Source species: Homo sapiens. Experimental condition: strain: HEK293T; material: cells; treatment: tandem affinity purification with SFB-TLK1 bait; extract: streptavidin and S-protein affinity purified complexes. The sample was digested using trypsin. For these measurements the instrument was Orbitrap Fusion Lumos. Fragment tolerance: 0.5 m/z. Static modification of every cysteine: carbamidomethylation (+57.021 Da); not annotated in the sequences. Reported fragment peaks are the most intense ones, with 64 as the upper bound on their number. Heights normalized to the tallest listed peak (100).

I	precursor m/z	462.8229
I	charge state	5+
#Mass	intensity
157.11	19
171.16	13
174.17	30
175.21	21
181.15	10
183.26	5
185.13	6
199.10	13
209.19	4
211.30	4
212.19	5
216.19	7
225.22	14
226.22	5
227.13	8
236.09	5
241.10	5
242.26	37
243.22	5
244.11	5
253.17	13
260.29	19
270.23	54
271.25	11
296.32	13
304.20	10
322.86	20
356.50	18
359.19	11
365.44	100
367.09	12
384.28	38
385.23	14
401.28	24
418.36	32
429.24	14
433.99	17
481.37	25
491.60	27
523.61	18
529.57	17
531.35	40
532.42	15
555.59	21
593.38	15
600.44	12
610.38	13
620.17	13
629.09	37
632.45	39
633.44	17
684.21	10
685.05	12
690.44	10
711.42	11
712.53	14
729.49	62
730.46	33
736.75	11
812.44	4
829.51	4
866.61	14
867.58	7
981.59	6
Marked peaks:
  175.21 y1+
  304.20 y2+
  418.36 y3+
  531.35 y4+
  632.45 y5+
  729.49 y6+
  365.44 y6++
  866.61 y7+
  433.99 y7++
  981.59 y8+
  555.59 y9++
  629.09 y10++
  736.75 y12++
  529.57 y13+++
  270.23 b2+
  384.28 b3+
  481.37 b4+
  610.38 b5+
  401.28 y3-NH3+
  711.42 y6-H2O+
  593.38 b5-NH3+
  242.26 a2+
  491.60 y12+++ or y8++
  532.42 y4+ isotope
  633.44 y5+ isotope
  730.46 y6+ isotope
  867.58 y7+ isotope
Peptide: RINN(-17.03)EDNSQFKDHPTLNER [0.45] or RIN(-17.03)NEDNSQFKDHPTLNER [0.25]
Precursor neutral mass: 2309.078 Da